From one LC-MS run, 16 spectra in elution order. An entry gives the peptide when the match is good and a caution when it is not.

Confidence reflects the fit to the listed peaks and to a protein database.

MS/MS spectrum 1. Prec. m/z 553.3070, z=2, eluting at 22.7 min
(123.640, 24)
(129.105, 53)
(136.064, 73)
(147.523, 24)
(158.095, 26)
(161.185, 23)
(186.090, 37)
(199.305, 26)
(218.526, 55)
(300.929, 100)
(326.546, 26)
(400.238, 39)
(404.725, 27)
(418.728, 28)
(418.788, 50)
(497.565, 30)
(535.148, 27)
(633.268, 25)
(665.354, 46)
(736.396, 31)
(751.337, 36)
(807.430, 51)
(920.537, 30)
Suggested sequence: NALAAHQPQR
Match confidence: 0.95
Ion assignments: y3 (400.238) | y5 (665.354) | y6 (736.396) | y7 (807.430) | b2 (186.090) | a2 (158.095)

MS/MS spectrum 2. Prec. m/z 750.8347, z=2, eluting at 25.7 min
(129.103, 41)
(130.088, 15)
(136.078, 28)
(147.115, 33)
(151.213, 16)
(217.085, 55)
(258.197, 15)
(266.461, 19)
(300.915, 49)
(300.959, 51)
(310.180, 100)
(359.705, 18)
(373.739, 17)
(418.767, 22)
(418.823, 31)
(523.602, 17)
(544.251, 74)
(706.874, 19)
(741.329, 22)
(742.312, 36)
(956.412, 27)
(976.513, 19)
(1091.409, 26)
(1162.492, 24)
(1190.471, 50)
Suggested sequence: no confident match

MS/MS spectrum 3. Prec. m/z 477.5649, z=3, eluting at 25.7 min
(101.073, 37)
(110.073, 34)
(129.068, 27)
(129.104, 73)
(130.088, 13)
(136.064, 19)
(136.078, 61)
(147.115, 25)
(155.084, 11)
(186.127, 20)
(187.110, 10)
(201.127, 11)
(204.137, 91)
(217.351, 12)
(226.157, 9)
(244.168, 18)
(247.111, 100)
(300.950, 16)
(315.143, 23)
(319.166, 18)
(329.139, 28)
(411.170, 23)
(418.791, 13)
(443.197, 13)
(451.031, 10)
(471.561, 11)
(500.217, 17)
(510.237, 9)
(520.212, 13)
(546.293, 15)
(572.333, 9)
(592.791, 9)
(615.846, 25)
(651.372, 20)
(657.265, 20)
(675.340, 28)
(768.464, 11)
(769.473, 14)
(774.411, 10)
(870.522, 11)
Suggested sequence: no peptide assigned

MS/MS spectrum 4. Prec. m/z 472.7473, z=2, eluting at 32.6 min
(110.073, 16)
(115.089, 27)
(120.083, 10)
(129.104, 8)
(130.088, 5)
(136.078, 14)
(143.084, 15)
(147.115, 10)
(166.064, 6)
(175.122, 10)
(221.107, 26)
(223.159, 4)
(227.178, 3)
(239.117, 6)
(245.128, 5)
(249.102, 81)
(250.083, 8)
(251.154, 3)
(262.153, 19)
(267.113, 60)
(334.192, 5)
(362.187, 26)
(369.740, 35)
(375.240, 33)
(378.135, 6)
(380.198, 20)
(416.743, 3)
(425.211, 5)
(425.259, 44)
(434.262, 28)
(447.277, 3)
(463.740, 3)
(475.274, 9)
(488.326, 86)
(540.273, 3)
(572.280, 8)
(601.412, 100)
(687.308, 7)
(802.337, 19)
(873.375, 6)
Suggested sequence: none found

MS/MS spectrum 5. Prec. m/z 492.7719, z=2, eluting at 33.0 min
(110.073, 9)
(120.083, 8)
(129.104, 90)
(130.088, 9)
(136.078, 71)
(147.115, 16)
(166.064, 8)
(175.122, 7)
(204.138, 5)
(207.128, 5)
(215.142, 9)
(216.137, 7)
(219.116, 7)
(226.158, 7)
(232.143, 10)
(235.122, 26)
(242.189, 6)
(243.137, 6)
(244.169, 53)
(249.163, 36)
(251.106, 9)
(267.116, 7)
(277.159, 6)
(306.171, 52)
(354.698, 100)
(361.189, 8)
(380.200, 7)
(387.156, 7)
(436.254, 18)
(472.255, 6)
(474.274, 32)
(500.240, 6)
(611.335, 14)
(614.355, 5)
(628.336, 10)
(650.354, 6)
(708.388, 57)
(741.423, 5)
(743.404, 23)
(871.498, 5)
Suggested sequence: LYPHIEGR
Match confidence: 0.95
Ion assignments: y1 (175.122) | y2 (232.143) | y3 (361.189) | y4 (474.274) | y5 (611.335) | y5^2 (306.171) | y6 (708.388) | y6^2 (354.698) | b2 (277.159) | a2 (249.163) | int. PH-28 (207.128) | int. IE-28 (215.142) | int. PH (235.122) | int. IE (243.137) | int. HIE (380.200) | imm(H) (110.073) | imm(Y) (136.078)

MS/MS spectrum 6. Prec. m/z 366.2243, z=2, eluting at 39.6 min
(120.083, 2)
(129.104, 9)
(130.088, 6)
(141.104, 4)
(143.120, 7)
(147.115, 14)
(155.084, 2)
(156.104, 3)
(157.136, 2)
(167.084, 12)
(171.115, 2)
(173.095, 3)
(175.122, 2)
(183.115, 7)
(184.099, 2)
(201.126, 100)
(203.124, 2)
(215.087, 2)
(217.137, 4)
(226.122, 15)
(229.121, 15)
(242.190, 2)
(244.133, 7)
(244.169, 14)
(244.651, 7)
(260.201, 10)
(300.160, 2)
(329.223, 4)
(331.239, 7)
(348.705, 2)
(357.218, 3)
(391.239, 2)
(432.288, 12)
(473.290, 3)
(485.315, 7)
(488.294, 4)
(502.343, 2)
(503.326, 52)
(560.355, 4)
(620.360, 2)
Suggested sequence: DLATALK
Match confidence: 0.80
Ion assignments: y1 (147.115) | y2 (260.201) | y3 (331.239) | y4 (432.288) | y5 (503.326) | b2 (229.121) | b3 (300.160) | y1-18 (129.104) | y1-17 (130.088) | y2-18 (242.190) | y5-18 (485.315) | a2 (201.126) | p-18^2 (357.218) | int. AT-18 (155.084) | int. AT (173.095) | int. ATA-18 (226.122) | int. ATA (244.133)

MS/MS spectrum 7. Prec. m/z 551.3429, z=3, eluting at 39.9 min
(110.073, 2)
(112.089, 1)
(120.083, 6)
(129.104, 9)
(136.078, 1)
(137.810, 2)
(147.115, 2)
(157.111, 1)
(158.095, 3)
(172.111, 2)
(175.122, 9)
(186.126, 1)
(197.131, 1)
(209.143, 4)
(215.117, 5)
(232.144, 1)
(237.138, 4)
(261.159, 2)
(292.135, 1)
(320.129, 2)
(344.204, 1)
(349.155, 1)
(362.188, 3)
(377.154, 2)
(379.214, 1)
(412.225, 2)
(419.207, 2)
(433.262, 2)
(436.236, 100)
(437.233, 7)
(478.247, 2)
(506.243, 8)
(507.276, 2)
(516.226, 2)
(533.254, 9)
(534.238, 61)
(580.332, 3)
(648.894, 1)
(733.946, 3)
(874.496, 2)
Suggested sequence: GKGIALREPSVVAINK
Match confidence: 0.65
Ion assignments: y1 (147.115) | y2 (261.159) | y12^2 (648.894) | y14^2 (733.946) | b2 (186.126) | y1-18 (129.104) | imm(R-17) (112.089)

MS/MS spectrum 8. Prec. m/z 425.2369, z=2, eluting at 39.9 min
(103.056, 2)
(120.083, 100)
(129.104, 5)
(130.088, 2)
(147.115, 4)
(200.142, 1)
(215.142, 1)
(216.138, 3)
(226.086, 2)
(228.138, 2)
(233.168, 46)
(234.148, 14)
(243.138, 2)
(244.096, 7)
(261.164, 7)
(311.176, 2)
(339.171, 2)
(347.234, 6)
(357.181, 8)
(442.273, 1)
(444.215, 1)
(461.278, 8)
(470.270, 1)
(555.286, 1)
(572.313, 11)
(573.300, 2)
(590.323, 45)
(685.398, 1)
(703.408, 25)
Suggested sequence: unidentified

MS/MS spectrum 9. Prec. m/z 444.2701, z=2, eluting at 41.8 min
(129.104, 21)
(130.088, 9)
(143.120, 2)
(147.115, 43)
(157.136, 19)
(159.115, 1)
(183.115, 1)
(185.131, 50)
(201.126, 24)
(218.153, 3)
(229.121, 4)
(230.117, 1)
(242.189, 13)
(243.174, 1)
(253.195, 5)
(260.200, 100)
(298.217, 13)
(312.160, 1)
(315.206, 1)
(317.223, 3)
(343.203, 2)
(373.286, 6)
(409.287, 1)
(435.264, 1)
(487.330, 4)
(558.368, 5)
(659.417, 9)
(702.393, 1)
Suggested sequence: DLTAGIVAK
Match confidence: 0.95
Ion assignments: y1 (147.115) | y2 (218.153) | y3 (317.223) | y5 (487.330) | y6 (558.368) | y7 (659.417) | b2 (229.121) | y1-18 (129.104) | y1-17 (130.088) | b3-18 (312.160) | a2 (201.126) | p-18^2 (435.264) | int. TAG (230.117) | int. LTAG (343.203)

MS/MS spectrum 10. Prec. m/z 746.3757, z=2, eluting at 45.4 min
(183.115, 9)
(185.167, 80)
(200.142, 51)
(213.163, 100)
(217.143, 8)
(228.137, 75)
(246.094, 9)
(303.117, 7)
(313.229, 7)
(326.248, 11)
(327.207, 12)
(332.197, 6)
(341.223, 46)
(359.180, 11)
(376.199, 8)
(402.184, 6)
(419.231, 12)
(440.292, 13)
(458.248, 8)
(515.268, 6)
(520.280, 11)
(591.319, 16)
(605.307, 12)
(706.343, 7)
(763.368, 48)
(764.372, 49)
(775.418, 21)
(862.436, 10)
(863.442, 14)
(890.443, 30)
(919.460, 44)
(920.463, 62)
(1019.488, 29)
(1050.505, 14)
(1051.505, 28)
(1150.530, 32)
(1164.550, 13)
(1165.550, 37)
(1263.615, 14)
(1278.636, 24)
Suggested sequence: not identified

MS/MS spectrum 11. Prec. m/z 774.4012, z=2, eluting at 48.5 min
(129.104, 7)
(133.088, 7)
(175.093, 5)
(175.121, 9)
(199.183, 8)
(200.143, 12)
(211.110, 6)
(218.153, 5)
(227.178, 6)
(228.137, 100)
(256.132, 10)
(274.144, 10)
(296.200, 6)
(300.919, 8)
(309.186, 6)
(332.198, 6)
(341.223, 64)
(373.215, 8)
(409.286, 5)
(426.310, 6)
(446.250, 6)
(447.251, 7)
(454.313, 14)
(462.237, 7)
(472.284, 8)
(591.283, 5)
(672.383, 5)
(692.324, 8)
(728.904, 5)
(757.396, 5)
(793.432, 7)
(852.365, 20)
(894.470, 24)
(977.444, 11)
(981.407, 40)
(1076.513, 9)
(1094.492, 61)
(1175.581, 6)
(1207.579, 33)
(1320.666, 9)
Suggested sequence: INIILEC[+57.0215]TETGER
Match confidence: 0.99
Ion assignments: y1 (175.121) | y4 (462.237) | y5 (591.283) | y6 (692.324) | y7 (852.365) | y8 (981.407) | y9 (1094.492) | y10 (1207.579) | y11 (1320.666) | b2 (228.137) | b3 (341.223) | b4 (454.313) | b2-17 (211.110) | a2 (200.143) | a4 (426.310) | int. II-28 (199.183) | int. II (227.178)

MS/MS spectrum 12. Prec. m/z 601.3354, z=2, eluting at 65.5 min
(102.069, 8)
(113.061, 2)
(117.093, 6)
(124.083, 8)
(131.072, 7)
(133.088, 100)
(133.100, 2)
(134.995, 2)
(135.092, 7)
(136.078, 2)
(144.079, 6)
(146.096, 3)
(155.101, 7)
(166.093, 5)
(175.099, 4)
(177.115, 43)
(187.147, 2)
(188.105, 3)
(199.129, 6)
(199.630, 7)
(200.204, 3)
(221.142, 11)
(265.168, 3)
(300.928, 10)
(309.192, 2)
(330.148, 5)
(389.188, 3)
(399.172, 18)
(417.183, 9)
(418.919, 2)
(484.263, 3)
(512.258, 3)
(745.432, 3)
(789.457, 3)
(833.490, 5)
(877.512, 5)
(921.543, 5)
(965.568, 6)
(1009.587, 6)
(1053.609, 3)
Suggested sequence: no reliable match

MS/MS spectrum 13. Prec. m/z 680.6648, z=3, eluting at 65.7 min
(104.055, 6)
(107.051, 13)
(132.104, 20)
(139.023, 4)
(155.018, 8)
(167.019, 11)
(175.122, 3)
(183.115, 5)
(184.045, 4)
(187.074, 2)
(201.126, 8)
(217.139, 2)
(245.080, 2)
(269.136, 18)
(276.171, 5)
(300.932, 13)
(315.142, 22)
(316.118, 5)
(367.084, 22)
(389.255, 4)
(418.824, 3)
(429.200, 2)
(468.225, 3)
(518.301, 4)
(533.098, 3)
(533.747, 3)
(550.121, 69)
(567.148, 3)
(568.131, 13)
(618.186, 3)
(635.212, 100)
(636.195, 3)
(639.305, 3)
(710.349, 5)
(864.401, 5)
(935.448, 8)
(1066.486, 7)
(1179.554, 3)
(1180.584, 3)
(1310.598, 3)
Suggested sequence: no peptide assigned

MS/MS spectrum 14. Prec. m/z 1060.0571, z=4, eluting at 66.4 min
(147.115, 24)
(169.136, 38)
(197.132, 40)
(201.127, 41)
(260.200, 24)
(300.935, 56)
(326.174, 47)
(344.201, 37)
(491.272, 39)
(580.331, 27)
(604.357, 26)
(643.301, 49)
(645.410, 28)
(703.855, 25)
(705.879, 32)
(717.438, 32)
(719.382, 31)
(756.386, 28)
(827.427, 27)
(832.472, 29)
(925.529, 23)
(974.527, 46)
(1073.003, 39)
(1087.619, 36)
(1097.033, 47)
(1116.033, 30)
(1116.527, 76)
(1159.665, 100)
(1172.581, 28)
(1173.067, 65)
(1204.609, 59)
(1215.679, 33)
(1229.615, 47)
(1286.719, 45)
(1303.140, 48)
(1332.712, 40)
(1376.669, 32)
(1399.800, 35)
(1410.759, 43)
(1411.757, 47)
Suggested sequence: no reliable match

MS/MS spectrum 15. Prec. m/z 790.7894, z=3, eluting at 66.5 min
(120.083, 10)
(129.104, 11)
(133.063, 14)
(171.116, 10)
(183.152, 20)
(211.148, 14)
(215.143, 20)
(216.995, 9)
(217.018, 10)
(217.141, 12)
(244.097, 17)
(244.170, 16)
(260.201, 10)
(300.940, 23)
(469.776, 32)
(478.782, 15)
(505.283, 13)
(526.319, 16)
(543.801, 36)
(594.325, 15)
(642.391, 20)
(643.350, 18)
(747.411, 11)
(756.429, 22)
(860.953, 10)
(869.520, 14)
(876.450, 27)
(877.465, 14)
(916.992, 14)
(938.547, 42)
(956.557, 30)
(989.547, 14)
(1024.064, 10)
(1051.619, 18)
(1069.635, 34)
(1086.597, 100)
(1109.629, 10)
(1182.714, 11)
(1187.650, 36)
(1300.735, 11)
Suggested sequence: unknown

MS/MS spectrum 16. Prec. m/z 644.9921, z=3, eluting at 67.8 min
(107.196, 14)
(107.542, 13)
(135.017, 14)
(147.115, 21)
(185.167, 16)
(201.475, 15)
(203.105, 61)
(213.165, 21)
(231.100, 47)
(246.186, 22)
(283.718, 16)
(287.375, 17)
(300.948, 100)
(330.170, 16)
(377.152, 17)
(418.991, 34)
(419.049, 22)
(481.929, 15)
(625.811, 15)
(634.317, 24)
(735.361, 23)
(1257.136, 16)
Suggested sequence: no reliable match

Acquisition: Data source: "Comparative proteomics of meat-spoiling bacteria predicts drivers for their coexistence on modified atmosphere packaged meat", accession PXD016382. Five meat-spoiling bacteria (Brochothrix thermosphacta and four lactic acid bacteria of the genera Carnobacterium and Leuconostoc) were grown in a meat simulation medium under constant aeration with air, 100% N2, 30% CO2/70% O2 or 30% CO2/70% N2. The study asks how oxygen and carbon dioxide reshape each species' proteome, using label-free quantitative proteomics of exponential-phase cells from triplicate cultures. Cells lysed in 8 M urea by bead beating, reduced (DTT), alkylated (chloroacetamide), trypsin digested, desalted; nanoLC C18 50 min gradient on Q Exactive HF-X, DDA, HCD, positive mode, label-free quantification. Proteolytic enzyme: trypsin. Recorded with HCD fragmentation (instrument: Q Exactive HF-X).